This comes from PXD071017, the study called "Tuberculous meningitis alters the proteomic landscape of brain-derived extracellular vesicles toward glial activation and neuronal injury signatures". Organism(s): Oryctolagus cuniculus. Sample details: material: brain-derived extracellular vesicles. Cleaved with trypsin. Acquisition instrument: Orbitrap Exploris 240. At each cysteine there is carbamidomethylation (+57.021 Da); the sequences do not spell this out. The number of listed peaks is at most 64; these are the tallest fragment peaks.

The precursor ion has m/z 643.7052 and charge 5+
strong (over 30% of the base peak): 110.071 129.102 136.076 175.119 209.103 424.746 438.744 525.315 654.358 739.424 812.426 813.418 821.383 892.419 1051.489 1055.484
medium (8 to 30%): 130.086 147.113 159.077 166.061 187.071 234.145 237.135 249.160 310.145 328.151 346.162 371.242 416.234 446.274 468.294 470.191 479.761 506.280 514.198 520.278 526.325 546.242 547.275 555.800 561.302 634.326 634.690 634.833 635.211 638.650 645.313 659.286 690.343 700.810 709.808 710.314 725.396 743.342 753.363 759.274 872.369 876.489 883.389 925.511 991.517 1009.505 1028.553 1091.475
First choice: AHHTTPHHGDPETPSSGDEGEILSAEGPPVR
How sure: 0.90
Molecular formula: C135H204N42O50; Precursor mass error: +5.7 ppm; Bond coverage: 14 of 30; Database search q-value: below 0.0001; Species: Oryctolagus cuniculus; Precursor neutral mass: 3213.490 Da; Residues whose order the peaks leave open: A1-H2, T4-P6, H7-D10, P11-E12, P14-I22, P29-V30
Fragment annotation:
- immonium H, 110.071
- y1, 175.119
- b2, 209.103
- b3-H2O, 328.151
- b3, 346.162
- y3, 371.242
- y4, 468.294
- y5, 525.315
- b10(2+), 546.242
- b6, 645.313
- y6, 654.358
- b12(2+), 659.286
- b13-H2O(2+), 700.810
- b13(2+), 709.808
- b13(2+) M+1, 710.314
- y7, 725.396
- y8, 812.426
- y9, 925.511
- b10, 1091.475